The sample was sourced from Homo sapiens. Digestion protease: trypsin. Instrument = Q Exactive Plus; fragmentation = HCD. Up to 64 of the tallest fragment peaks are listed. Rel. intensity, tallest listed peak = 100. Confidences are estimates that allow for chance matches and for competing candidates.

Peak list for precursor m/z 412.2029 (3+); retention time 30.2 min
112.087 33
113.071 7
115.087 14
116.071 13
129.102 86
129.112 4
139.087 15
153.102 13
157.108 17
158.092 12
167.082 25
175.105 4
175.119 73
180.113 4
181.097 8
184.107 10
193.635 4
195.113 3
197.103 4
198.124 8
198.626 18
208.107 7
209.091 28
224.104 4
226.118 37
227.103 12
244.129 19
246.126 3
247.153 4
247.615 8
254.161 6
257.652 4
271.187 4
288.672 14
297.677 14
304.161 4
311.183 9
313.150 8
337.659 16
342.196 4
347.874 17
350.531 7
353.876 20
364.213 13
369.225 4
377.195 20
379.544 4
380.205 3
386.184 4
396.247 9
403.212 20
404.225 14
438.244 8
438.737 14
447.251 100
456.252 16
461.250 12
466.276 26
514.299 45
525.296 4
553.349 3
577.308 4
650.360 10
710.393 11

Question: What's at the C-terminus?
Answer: R, that is, arginine.

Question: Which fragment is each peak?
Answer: {"y1": 175.119, "y2": 304.161, "y4": 514.299, "y4^2+": 257.652, "y6^2+": 364.213, "b2": 244.129, "y1-18": 157.108, "y1-17": 158.092, "y6-17": 710.393, "y7-17^2+": 404.225, "y8-98^2+": 447.251, "b2-18": 226.118, "b2-17": 227.103, "b3-98": 313.150, "p-98^3+": 379.544, "int(PGR)": 311.183, "int(PGRPLE)": 650.360, "R-17 immonium": 112.087, "R immonium": 129.112}

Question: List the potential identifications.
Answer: DKS[+79.9663]PGRPLER
Conf.: high

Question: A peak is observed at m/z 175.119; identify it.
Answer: That peak, m/z 175.119, is y1: the last residue (R), charge 1+.

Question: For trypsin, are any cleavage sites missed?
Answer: 1, located after K2.

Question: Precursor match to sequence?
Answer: Computed m/z 412.2028, giving +0.1 ppm error.